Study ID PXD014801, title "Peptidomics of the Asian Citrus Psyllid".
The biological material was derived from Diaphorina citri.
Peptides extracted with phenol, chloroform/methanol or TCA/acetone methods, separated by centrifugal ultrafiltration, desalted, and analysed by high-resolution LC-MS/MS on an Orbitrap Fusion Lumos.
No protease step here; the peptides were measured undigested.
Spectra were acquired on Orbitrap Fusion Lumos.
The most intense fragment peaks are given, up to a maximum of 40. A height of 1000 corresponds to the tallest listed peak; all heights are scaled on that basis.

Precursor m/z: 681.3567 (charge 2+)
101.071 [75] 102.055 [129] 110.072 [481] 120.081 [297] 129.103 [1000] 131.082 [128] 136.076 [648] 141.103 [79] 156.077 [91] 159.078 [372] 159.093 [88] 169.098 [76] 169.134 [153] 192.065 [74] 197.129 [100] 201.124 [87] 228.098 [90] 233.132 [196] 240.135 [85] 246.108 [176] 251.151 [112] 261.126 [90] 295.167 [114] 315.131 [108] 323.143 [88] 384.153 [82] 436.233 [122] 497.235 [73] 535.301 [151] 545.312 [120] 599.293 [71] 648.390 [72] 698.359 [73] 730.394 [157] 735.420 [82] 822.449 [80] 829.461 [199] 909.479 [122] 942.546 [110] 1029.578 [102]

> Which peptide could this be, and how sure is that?
TGSSSLVNAHLYL (confidence 99%)

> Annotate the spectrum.
110.072 imm. H, 131.082 a2, 136.076 imm. Y, 159.078 b2, 201.124 int(SL), 228.098 b3-H2O, 246.108 b3, 251.151 int(HL), 295.167 y2, 315.131 b4-H2O, 436.233 int(NAHL), 545.312 y4, 730.394 y6, 829.461 y7, 942.546 y8, 1029.578 y9

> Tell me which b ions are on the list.
b2 and b3.

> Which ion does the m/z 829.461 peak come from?
Ion: y7. m/z: 829.461. Corresponds to the last 7 residues (VNAHLYL), charge 1+.

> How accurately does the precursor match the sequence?
The deviation from the calculated m/z of 681.3566 is +0.1 ppm.

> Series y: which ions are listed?
y2, y4, y6, y7, y8 and y9.